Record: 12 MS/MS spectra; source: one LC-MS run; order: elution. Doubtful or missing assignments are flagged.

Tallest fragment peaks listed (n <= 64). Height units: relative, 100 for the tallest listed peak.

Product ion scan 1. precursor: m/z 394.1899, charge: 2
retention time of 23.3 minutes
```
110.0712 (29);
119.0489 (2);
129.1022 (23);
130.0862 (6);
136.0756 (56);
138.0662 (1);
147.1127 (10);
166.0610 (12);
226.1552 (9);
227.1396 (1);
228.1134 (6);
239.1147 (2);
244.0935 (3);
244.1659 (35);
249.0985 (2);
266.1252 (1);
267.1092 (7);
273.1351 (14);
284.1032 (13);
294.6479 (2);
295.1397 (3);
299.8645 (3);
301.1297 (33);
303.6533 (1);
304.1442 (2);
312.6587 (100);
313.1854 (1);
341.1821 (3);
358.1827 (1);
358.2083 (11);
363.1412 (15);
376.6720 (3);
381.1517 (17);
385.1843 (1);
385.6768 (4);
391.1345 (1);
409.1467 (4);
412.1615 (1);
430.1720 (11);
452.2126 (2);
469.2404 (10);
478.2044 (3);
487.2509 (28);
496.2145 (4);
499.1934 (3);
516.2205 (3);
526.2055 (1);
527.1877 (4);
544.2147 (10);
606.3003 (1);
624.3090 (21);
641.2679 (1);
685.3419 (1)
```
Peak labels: y(1) at 147.1127; y(2) at 244.1659; y(3) at 358.2083; b(4) at 430.1720; b(5) at 544.2147; b(6) at 641.2679; y(1)-H2O at 129.1022; y(1)-NH3 at 130.0862; y(2)-H2O at 226.1552; y(2)-NH3 at 227.1396; y(3)-NH3 at 341.1821; b(4)-H2O at 412.1615; b(5)-H2O at 526.2055; b(5)-NH3 at 527.1877; a(5) at 516.2205; p-H2O²⁺ at 385.1843; p-NH3²⁺ at 385.6768
Best hit: NNNSNPK [0.30]
Precursor neutral mass: 786.365 Da

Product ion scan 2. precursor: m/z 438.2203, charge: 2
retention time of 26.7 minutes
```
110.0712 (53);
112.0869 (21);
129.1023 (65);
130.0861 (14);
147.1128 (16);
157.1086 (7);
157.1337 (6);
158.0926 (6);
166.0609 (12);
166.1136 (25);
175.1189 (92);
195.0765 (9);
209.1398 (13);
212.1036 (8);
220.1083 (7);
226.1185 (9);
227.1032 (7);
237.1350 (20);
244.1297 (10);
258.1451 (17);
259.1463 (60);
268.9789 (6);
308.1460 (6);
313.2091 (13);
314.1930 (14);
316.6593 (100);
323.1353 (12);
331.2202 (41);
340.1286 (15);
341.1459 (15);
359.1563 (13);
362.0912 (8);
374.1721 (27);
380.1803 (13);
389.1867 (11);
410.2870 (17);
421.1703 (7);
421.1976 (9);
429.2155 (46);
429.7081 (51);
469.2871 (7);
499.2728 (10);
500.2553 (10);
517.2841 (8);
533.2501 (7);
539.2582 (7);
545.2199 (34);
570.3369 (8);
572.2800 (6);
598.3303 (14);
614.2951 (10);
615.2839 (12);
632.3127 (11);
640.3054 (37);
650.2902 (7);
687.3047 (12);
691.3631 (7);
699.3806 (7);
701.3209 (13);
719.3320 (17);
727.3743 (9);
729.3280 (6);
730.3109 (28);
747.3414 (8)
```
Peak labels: none
Best hit: unknown
Precursor neutral mass: 874.426 Da

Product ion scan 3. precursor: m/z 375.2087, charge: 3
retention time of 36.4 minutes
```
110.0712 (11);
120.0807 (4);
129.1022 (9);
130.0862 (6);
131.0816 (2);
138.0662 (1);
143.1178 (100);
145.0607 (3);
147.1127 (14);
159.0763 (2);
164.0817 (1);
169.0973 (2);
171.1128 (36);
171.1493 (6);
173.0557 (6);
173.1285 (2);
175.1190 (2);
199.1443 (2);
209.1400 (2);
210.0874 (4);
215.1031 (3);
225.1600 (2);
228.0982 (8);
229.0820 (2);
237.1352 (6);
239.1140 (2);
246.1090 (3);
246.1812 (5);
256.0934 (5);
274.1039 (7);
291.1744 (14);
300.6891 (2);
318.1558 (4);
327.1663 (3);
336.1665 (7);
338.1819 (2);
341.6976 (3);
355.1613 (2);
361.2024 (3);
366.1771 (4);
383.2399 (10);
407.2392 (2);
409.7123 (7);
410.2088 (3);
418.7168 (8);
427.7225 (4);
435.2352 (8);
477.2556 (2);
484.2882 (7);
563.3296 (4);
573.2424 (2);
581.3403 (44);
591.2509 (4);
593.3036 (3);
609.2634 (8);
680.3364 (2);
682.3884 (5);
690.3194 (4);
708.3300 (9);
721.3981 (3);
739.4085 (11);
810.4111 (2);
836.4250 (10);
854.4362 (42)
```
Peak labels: none
Best hit: not identified
Precursor neutral mass: 1122.604 Da

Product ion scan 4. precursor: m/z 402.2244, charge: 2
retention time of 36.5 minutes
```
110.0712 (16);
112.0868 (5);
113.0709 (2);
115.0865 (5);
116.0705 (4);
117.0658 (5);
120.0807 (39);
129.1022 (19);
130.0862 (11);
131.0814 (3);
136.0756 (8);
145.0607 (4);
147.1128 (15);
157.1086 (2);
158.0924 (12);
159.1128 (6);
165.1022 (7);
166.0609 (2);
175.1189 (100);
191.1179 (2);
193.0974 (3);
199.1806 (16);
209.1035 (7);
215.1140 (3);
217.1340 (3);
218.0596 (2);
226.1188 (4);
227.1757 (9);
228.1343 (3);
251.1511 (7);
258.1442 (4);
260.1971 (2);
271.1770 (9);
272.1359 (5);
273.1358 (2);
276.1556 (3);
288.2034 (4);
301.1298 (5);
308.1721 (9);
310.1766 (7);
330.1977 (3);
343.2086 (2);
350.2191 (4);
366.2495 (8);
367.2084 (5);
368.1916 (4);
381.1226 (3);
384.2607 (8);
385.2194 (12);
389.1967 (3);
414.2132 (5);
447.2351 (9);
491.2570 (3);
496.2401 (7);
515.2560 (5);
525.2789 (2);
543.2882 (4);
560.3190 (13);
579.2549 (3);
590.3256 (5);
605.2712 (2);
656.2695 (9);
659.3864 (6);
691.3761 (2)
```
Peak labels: y(1) at 147.1128; y(2) at 310.1766; y(3) at 447.2351; y(4) at 560.3190; y(5) at 659.3864; y(5)²⁺ at 330.1977; b(2) at 145.0607; y(1)-H2O at 129.1022; y(1)-NH3 at 130.0862; y(4)-NH3 at 543.2882; b(3)-H2O at 226.1188; a(2) at 117.0658; internal VLH at 350.2191; internal LHY at 414.2132; H immonium at 110.0712; Y immonium at 136.0756
Best hit: GSVLHYK [0.80]
Precursor neutral mass: 802.434 Da

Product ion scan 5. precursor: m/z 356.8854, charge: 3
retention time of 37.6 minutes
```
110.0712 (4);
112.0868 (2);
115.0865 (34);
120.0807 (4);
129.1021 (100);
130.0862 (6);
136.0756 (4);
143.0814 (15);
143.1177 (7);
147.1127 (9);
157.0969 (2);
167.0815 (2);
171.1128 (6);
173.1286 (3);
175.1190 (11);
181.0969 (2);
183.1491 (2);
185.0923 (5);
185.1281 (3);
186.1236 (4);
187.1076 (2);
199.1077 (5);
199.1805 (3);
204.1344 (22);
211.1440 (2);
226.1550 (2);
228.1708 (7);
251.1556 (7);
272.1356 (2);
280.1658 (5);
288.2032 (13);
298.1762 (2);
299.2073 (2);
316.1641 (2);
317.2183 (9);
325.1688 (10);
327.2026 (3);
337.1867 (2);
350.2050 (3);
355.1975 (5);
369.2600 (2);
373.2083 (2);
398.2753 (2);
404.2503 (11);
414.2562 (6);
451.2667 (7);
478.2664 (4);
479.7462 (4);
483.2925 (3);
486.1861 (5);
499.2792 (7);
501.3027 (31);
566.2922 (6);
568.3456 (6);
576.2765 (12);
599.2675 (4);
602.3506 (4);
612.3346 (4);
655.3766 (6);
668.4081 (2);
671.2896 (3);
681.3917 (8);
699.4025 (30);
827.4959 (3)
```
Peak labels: y(1) at 147.1127; y(5) at 602.3506; y(6) at 699.4025; y(6)²⁺ at 350.2050; b(2) at 143.0814; y(1)-H2O at 129.1021; y(1)-NH3 at 130.0862; y(6)-H2O at 681.3917; a(2) at 115.0865; internal AKV at 299.2073
Best hit: AAKVPLVQDK [0.75]
Precursor neutral mass: 1067.634 Da

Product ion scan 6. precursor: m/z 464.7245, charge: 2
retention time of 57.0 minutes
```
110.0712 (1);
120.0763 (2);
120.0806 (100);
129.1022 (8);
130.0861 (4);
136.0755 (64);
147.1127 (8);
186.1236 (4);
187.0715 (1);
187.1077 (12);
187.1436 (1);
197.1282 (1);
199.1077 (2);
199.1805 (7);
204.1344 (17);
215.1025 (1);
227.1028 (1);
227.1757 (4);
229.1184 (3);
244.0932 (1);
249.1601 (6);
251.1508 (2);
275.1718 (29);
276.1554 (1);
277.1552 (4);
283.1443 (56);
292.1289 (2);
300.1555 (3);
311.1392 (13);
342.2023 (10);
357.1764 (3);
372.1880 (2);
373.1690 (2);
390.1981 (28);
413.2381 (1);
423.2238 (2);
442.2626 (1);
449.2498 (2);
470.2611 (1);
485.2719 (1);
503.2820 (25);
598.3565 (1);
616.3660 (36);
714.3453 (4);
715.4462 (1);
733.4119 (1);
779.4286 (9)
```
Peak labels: y(1) at 147.1127; y(2) at 204.1344; y(4) at 390.1981; y(5) at 503.2820; b(2) at 311.1392; y(1)-H2O at 129.1022; y(1)-NH3 at 130.0861; y(2)-H2O at 186.1236; y(2)-NH3 at 187.1077; y(4)-H2O at 372.1880; y(4)-NH3 at 373.1690; y(5)-H2O at 485.2719; a(2) at 283.1443; internal AD at 187.0715; internal DL at 229.1184; internal ADG at 244.0932; internal DLA at 300.1555; internal LADG at 357.1764; F immonium at 120.0806; Y immonium at 136.0755
Best hit: FYDLADGK [0.80]
Precursor neutral mass: 927.434 Da

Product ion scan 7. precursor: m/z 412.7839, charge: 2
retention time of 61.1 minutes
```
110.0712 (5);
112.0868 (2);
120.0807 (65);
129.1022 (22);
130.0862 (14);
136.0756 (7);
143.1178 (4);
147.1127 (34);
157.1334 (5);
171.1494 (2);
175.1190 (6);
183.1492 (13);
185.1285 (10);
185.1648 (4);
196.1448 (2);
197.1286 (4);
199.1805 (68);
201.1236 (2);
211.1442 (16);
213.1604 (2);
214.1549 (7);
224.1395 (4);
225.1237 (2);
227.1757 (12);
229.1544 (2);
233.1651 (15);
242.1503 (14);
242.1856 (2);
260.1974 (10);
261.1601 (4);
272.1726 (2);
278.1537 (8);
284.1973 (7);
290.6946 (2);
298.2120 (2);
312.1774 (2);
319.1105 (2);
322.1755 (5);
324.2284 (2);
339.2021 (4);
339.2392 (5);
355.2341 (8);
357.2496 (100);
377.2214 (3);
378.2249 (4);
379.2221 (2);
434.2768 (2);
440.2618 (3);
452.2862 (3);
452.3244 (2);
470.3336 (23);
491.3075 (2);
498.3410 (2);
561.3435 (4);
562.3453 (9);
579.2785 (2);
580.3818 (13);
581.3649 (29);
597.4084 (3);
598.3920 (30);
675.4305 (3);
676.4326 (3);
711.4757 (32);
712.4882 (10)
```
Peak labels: y(1) at 147.1127; y(2) at 260.1974; y(3) at 357.2496; y(4) at 470.3336; b(3) at 242.1503; b(4) at 355.2341; y(1)-H2O at 129.1022; y(1)-NH3 at 130.0862; y(2)-H2O at 242.1856; y(3)-H2O at 339.2392; y(4)-H2O at 452.3244; b(3)-H2O at 224.1395; a(2) at 143.1178; a(3) at 214.1549; internal ALL at 298.2120; internal LLP at 324.2284
Best hit: VAALLPIK [0.85]
Monoisotopic mass: 823.5531 Da | Precursor neutral mass: 823.553 Da

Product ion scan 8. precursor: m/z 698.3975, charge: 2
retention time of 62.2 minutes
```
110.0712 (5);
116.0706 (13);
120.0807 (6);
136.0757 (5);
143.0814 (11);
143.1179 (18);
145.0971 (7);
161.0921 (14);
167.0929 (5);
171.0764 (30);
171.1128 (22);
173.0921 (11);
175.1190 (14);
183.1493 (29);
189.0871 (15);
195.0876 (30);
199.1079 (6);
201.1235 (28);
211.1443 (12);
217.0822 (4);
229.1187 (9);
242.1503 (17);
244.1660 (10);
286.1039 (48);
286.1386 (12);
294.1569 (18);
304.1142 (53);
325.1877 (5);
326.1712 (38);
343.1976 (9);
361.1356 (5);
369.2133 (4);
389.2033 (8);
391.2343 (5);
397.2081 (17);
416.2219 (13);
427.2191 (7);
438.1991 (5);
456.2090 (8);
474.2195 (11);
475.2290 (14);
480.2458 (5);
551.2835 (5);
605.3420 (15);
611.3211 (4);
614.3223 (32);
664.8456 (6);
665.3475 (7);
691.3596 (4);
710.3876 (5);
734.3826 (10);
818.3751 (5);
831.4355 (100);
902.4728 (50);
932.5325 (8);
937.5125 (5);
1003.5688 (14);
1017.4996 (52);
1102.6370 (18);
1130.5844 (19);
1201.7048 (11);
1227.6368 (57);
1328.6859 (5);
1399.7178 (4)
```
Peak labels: y(1) at 175.1190; y(8) at 932.5325; y(9) at 1003.5688; y(10) at 1102.6370; y(11) at 1201.7048; b(2) at 195.0876; b(3) at 294.1569; a(2) at 167.0929; H immonium at 110.0712; F immonium at 120.0807
Best hit: GHVVAFNILNVGR [0.90]
Monoisotopic mass: 1394.7783 Da | Precursor neutral mass: 1394.780 Da
Likely co-fragmented peptide: ETDIQVVGYFPK (2+, m/z 698.36): y(2) at 244.1660; y(3) at 391.2343; y(5) at 611.3211; y(6) at 710.3876; y(8) at 937.5125

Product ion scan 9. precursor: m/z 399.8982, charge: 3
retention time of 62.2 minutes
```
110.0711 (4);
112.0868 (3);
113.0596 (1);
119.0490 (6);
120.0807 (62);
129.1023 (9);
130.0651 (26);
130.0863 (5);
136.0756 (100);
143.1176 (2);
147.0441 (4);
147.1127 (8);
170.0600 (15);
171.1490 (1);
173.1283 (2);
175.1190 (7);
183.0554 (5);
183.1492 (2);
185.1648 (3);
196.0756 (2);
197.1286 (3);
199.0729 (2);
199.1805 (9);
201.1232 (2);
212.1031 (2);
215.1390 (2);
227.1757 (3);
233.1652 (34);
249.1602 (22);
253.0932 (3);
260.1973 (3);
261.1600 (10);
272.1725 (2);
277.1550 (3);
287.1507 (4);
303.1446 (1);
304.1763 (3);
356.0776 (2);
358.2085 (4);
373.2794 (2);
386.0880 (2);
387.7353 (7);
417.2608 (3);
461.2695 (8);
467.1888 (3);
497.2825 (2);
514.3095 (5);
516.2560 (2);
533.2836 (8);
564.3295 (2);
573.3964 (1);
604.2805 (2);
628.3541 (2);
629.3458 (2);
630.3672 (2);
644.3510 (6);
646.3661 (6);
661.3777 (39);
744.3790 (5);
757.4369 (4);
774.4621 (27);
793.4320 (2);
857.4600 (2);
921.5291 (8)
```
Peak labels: y(1) at 147.1127; y(5) at 646.3661; y(6) at 774.4621; y(6)²⁺ at 387.7353; y(7) at 921.5291; y(7)²⁺ at 461.2695; b(2) at 277.1550; y(1)-H2O at 129.1023; y(1)-NH3 at 130.0863; y(5)-NH3 at 629.3458; y(6)-NH3 at 757.4369; a(2) at 249.1602; internal VP at 197.1286; R-NH3 immonium at 112.0868; F immonium at 120.0807; Y immonium at 136.0756
Best hit: LYFKRVPM(ox)K [0.45]
Precursor neutral mass: 1196.673 Da

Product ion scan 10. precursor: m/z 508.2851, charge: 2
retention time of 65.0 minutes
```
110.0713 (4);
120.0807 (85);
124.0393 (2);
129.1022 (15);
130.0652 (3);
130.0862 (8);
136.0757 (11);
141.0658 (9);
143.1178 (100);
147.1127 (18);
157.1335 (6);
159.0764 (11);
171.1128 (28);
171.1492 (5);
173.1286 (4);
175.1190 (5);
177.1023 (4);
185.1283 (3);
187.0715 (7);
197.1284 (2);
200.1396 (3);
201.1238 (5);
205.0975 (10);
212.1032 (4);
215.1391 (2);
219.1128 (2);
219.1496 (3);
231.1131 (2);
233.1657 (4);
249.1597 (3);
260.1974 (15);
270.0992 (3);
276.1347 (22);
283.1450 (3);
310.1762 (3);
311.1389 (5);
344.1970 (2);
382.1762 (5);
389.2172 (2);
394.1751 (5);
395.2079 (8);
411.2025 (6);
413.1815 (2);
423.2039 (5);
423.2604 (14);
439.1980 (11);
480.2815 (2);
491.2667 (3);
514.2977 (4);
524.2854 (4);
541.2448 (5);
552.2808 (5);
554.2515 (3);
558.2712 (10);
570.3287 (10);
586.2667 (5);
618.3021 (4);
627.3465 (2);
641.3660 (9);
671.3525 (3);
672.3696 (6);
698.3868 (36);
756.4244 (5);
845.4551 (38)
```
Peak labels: y(1) at 147.1127; y(2) at 260.1974; y(4) at 570.3287; y(5) at 627.3465; y(7) at 845.4551; b(2) at 171.1128; b(4) at 389.2172; y(1)-H2O at 129.1022; y(1)-NH3 at 130.0862; a(2) at 143.1178; internal FG-CO at 177.1023; internal FG at 205.0975; internal AF at 219.1128; internal GAF at 276.1347; internal YF-CO at 283.1450; internal YF at 311.1389; internal AFGY at 439.1980; F immonium at 120.0807; Y immonium at 136.0757
Best hit: IGAFGYFIK [0.60]
Precursor neutral mass: 1014.556 Da

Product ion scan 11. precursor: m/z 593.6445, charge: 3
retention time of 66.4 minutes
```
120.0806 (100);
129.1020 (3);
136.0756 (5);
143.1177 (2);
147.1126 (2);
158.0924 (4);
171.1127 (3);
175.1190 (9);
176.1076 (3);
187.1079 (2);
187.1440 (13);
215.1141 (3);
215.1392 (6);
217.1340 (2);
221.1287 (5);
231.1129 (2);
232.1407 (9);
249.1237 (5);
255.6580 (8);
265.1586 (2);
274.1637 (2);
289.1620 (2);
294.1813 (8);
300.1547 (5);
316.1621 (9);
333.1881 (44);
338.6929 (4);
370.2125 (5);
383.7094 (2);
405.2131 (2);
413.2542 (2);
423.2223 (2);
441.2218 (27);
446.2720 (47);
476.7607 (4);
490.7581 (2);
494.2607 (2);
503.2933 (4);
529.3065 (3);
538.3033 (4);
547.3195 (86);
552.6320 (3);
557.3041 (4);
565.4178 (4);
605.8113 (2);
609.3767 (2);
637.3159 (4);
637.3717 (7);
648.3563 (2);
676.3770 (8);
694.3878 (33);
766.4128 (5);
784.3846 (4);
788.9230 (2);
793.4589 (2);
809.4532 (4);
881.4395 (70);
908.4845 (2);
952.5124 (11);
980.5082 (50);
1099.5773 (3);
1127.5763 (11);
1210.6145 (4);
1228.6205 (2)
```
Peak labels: none
Best hit: no peptide assigned
Precursor neutral mass: 1777.912 Da

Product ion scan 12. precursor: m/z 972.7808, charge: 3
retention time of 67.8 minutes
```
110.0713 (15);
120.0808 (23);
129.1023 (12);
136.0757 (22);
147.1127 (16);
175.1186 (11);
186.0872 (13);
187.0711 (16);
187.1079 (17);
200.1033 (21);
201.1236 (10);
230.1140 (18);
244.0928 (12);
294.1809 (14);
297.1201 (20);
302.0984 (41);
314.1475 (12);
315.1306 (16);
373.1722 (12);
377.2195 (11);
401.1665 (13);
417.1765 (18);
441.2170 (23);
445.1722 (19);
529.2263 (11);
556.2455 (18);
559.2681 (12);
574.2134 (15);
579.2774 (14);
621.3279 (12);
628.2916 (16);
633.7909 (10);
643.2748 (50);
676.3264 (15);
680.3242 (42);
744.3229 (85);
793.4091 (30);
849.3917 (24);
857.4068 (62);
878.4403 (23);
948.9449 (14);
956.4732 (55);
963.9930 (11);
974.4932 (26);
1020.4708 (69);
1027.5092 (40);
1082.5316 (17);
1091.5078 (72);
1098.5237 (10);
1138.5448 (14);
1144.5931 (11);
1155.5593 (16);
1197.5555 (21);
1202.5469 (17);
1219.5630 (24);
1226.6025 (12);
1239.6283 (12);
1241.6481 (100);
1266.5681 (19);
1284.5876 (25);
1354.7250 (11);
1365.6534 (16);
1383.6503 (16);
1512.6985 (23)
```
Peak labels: y(1) at 147.1127; y(2) at 294.1809; y(3) at 441.2170; y(4) at 556.2455; y(5) at 643.2748; y(6) at 744.3229; y(7) at 857.4068; y(8) at 1020.4708; y(9) at 1091.5078; y(10) at 1219.5630; b(2) at 187.0711; b(3) at 302.0984; b(4) at 401.1665; b(5) at 529.2263; b(6) at 628.2916; b(8) at 878.4403; b(10) at 1082.5316; b(11) at 1197.5555; b(12) at 1284.5876; b(13) at 1383.6503; b(14) at 1512.6985; b(16)²⁺ at 849.3917; b(18)²⁺ at 948.9449; y(1)-H2O at 129.1023; y(3)-CH4SO at 377.2195; y(5)-CH4SO at 579.2774; y(6)-CH4SO at 680.3242; y(7)-CH4SO at 793.4091; y(8)-CH4SO at 956.4732; y(9)-CH4SO at 1027.5092; y(10)-NH3 at 1202.5469; y(11)-CH4SO at 1226.6025; b(12)-H2O at 1266.5681; b(12)-H2O²⁺ at 633.7909; a(4) at 373.1722; internal NA at 186.0872; internal SV at 187.1079; internal AQ at 200.1033; internal EN at 244.0928; internal ENA-H2O at 297.1201; internal NAQ at 314.1475; internal ENA at 315.1306; H immonium at 110.0713; F immonium at 120.0808; Y immonium at 136.0757
Best hit: GEDVQVLHGFDSVENAQAYLTSDM(ox)FK [0.99]
Monoisotopic mass: 2915.3284 Da | Precursor neutral mass: 2915.321 Da

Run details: The sample was digested using trypsin. Acquisition: HCD on Orbitrap Exploris 480.